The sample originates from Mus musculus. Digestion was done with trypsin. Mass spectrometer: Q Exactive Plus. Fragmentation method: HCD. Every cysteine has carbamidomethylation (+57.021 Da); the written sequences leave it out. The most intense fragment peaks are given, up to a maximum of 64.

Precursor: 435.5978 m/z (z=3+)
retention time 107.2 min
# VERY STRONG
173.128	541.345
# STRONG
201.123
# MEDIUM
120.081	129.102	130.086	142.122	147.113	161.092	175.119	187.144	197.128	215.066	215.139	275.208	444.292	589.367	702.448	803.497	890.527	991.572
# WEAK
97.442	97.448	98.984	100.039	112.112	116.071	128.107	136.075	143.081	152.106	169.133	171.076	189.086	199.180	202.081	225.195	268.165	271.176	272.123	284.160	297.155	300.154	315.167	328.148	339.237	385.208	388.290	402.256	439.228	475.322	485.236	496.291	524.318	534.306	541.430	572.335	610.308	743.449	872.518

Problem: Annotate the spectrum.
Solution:
- 147.11: y(1) +K
- 275.21: y(2) +K
- 388.29: y(3) +I
- 475.32: y(4) +S
- 589.37: y(5) +N
- 702.45: y(6) +I
- 803.50: y(7) +T
- 402.26: y(7)^2
- 890.53: y(8) +S
- 991.57: y(9) +T
- 496.29: y(9)^2
- 201.12: b(2) +SL
- 129.10: y(1)-H2O
- 130.09: y(1)-NH3
- 572.34: y(5)-NH3
- 872.52: y(8)-H2O
- 173.13: a(2)
- 161.09: internal TS-CO
- 171.08: internal TS-H2O
- 187.14: internal LT-CO
- 189.09: internal TS
- 197.13: internal LT-H2O
- 202.08: internal NS
- 215.14: internal LT
- 297.16: internal INS-H2O
- 315.17: internal INS

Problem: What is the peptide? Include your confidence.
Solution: SLLTSTINSIKK, confident, 99%

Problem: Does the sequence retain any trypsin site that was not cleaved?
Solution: The missed-cleavage count is 1, with no cut after K11.

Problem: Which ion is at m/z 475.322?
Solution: It is y(4) at m/z 475.322: the last 4 residues (SIKK), charge 1+.